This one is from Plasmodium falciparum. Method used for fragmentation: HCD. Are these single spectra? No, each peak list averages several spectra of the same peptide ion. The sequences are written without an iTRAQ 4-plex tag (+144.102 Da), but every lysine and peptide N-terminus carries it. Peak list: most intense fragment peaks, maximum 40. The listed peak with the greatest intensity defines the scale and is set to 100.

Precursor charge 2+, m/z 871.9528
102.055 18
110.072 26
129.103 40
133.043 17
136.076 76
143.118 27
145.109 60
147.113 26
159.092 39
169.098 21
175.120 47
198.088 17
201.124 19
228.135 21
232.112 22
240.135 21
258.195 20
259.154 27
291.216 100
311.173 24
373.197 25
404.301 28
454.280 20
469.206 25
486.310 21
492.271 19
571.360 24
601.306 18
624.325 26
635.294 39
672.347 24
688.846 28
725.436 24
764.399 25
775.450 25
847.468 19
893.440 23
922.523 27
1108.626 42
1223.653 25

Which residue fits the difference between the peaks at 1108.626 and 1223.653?
Between the peaks lies a gap of 115.027, matching aspartate (D), for which the residue mass is 115.027.

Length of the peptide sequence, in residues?
14 residues in total.

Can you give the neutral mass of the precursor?
A neutral mass of 1741.891 Da follows from (m/z − 1.00728) × 2.

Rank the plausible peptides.
- NNFDSVFGFPSIVR - 99%

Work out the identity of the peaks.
{"145.11": "whole tag", "175.12": "y1", "259.15": "b1", "373.20": "b2", "492.27": "a3", "571.36": "y5", "635.29": "b4", "775.45": "y7", "922.52": "y8", "1108.63": "y10", "1223.65": "y11"}

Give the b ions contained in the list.
b1, b2 and b4.

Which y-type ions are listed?
y1, y5, y7, y8, y10 and y11.

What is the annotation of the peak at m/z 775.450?
m/z 775.450 is due to y7, that is, the last 7 residues (GFPSIVR), charge 1+.